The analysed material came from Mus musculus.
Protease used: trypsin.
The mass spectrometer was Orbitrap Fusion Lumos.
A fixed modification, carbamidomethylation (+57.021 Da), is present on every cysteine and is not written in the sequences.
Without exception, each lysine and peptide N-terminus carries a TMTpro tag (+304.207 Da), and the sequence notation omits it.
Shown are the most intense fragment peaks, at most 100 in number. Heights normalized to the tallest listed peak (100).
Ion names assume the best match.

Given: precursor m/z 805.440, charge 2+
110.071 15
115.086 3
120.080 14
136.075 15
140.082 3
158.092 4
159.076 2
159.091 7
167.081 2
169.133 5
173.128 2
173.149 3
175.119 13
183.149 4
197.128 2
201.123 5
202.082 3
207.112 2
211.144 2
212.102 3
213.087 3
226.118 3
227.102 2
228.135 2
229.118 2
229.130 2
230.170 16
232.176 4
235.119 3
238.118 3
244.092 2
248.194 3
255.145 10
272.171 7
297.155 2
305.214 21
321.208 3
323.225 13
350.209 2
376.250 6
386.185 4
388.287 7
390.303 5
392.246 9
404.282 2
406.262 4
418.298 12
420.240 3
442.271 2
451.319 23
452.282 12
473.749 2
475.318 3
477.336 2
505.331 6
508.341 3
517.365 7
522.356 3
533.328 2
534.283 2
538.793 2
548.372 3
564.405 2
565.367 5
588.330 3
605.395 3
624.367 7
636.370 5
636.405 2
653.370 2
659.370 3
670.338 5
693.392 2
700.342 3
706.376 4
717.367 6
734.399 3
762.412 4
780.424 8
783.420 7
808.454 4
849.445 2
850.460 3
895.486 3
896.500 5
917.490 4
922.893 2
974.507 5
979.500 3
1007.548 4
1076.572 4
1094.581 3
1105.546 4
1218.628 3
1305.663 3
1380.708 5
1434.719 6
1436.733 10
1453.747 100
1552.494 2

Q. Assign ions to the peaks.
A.
m/z 175.12: y1
m/z 272.17: y2
m/z 717.37: y6
m/z 917.49: y8
m/z 974.51: y9
m/z 1105.55: y10
m/z 1218.63: y11
m/z 392.25: b1
m/z 505.33: b2
m/z 636.37: b3
m/z 693.39: b4
m/z 780.42: b5
m/z 1007.55: b7
m/z 1094.58: b8
m/z 158.09: y1-NH3
m/z 255.15: y2-NH3
m/z 386.19: y3-NH3
m/z 700.34: y6-NH3
m/z 762.41: b5-H2O
m/z 1076.57: b8-H2O
m/z 477.34: a2
m/z 305.21: intact tag

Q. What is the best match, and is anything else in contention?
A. SLMGSINSIMPR [99%]

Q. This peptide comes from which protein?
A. Very-long-chain 3-oxoacyl-CoA reductase (Hsd17b12, O70503), residues 276 to 287.

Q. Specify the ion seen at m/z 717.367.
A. The identity of the m/z 717.367 peak is y6: the last 6 residues (NSIMPR), charge 1+.

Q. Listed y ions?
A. y1, y2, y6, y8, y9, y10 and y11.